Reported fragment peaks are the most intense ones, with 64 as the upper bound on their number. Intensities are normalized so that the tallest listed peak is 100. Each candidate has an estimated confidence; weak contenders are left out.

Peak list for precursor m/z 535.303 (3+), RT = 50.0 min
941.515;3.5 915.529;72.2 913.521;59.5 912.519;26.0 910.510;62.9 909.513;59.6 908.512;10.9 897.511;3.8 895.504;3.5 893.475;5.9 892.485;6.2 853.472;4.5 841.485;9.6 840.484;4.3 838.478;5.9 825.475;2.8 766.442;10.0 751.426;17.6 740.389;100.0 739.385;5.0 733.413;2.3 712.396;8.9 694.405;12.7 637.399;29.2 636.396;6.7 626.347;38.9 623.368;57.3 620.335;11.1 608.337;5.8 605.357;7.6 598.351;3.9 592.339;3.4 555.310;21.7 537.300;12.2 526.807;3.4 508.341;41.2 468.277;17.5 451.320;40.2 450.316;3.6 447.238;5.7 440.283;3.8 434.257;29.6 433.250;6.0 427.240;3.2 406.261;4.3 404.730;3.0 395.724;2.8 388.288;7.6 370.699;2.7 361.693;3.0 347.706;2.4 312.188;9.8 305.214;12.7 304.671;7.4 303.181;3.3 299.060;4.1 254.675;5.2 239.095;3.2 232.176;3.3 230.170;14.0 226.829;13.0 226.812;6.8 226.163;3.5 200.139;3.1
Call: [TMTpro]-YSANLGAN[Deamidated]GK[TMTpro]
Estimated confidence: 0.99
Also possible: none
Modified residues: a TMTpro tag on the N-terminus, deamidation on N8 and a TMTpro tag on K10
Explained intensity: 46%
Cleavages seen: 9 of 9
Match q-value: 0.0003
Residues whose order the peaks leave open: none
What each peak is:
- 740.389: b4
- 623.368: y3
- 508.341: y2
- 451.320: y1
- 626.347: b3
- 555.310: b2
- 751.426: y5
- 468.277: b1
- 305.214: whole tag
- 694.405: y4
- 537.300: b2-H2O
- 312.188: y3^2
- 712.396: a4
- 605.357: y3-H2O
- 892.485: b6-H2O
- 893.475: b6-NH3
- 608.337: b3-H2O
- 254.675: y2^2
- 853.472: b5
- 598.351: a3
- 440.283: a1
- 226.163: y1^2
- 825.475: a5
- 347.706: y4^2

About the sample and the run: Proteins were subjected to digestion with trypsin. Mass spectrometer used: Orbitrap Fusion Lumos.